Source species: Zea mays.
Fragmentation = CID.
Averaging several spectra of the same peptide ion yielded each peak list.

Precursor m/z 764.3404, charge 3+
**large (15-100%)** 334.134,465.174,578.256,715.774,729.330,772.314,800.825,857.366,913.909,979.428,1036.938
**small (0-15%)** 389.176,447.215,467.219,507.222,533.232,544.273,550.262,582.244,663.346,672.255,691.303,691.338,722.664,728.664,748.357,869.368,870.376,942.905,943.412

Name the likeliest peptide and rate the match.
  AFDMILGISC[Carbamidomethyl]SENRDDYER | confident

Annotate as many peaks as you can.
b3 334.134; b4 465.174; y3 467.219; int FDMI 507.222; a5 550.262; b5 578.256; y4 582.244; a6 663.346; y10++ 672.255; b6 691.338; y11++ 715.774; b7 748.357; y12++ 772.314; y13++ 800.825; y14++ 857.366; y15++ 913.909; y16++ 979.428; y17++ 1036.938